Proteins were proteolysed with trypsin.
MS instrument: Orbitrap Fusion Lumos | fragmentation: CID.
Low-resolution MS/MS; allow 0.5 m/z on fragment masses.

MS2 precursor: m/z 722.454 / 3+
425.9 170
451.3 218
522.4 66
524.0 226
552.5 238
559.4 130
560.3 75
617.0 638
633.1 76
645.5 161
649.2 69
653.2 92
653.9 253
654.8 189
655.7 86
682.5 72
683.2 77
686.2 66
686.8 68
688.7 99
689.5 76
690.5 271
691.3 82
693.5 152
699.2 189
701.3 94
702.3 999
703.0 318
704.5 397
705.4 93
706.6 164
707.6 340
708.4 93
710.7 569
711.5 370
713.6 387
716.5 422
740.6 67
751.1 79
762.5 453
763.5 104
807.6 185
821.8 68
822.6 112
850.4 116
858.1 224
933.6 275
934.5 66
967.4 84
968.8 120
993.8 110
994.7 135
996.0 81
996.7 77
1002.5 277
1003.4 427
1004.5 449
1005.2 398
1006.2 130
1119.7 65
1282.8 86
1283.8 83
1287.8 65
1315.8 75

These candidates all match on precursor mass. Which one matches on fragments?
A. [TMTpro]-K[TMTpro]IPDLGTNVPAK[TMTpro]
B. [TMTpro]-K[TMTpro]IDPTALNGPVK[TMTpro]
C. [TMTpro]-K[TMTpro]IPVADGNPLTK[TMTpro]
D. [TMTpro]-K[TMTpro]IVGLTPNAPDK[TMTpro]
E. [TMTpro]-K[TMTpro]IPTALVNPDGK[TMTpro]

Candidate C.

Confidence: very strong
Ion assignments: 425.9: b2^2; 451.3: y1; 524.0: b4^2; 552.5: y2; 559.4: b5^2; 617.0: b6^2; 645.5: b7^2; 693.5: b8-18^2; 702.3: b8^2; 716.5: prec-18^3; 751.1: b9^2; 762.5: y4; 763.5: y4 iso1; 807.6: b10^2; 822.6: a2; 858.1: b11^2; 933.6: y6; 934.5: y6 iso1; 1119.7: y8; 1315.8: y10